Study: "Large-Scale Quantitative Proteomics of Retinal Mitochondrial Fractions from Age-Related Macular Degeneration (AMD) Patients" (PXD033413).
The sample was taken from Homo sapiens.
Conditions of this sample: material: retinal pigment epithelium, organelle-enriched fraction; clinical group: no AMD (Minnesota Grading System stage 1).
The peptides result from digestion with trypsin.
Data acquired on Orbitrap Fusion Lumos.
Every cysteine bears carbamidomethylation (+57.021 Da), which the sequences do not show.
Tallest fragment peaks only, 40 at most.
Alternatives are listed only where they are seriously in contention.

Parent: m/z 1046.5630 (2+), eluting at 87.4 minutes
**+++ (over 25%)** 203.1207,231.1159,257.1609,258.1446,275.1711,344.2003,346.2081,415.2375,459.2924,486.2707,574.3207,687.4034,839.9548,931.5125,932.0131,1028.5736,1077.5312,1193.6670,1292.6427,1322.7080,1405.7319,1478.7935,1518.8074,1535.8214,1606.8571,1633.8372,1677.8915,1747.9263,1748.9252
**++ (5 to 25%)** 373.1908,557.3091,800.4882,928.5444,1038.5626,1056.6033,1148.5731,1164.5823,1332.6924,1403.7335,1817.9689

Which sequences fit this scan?
#1 MVLAAAGGVEHQQLLDLAQK, 99%

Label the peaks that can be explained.
  203.1207 a2
  231.1159 b2
  257.1609 y2-H2O
  258.1446 y2-NH3
  275.1711 y2
  344.2003 b3
  346.2081 y3
  415.2375 b4
  459.2924 y4
  486.2707 b5
  557.3091 b6
  574.3207 y5
  687.4034 y6
  800.4882 y7
  928.5444 y8
  931.5125 y18²⁺
  932.0131 y18²⁺ isotope
  1056.6033 y9
  1164.5823 b12
  1193.6670 y10
  1292.6427 b13
  1322.7080 y11
  1405.7319 b14
  1478.7935 y13
  1518.8074 b15
  1535.8214 y14
  1606.8571 y15
  1633.8372 b16
  1677.8915 y16
  1748.9252 y17
  1817.9689 b18